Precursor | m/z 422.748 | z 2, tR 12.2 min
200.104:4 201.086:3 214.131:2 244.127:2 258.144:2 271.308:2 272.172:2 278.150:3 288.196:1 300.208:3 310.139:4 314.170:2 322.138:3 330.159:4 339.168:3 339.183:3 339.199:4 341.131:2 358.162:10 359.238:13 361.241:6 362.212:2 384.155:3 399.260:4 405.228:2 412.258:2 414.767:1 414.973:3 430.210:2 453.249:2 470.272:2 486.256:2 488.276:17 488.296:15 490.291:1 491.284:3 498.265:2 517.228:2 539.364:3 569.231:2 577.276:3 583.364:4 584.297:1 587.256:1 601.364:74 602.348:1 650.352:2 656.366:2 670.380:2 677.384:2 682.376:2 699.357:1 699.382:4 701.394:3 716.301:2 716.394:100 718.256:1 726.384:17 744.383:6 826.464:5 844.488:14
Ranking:
1) KDLEAIR, 99%
Modifications: none
Theoretical neutral mass: 843.4814 Da
Intensity explained: 63%
Bond coverage: 5 of 6
Neutral mass: 843.481 Da
Ion assignments:
200.104 4 unassigned
201.086 3 internal EA
214.131 2 unassigned
244.127 2 b2
258.144 2 unassigned
271.308 2 unassigned
272.172 2 unassigned
278.150 3 unassigned
288.196 1 unassigned
300.208 3 unassigned
310.139 4 unassigned
314.170 2 internal LEA
322.138 3 unassigned
330.159 4 unassigned
339.168 3 unassigned
339.183 3 unassigned
339.199 4 b3-H2O
341.131 2 unassigned
358.162 10 internal DLE
359.238 13 y3
361.241 6 unassigned
362.212 2 unassigned
384.155 3 unassigned
399.260 4 unassigned
405.228 2 unassigned
412.258 2 unassigned
414.767 1 unassigned
414.973 3 unassigned
430.210 2 unassigned
453.249 2 unassigned
470.272 2 y4-H2O
486.256 2 b4
488.276 17 y4
488.296 15 unassigned
490.291 1 unassigned
491.284 3 unassigned
498.265 2 unassigned
517.228 2 unassigned
539.364 3 unassigned
569.231 2 unassigned
577.276 3 unassigned
583.364 4 y5-H2O
584.297 1 unassigned
587.256 1 unassigned
601.364 74 y5
602.348 1 unassigned
650.352 2 unassigned
656.366 2 unassigned
670.380 2 b6
677.384 2 unassigned
682.376 2 unassigned
699.357 1 y6-NH3
699.382 4 unassigned
701.394 3 unassigned
716.301 2 unassigned
716.394 100 y6
718.256 1 unassigned
726.384 17 unassigned
744.383 6 unassigned
826.464 5 unassigned
844.488 14 parent

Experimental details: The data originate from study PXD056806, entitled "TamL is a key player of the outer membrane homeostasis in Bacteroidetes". Species of origin: Flavobacterium johnsoniae. The sample: medium: CYE medium. The digestion used trypsin. Instrument used: timsTOF Pro.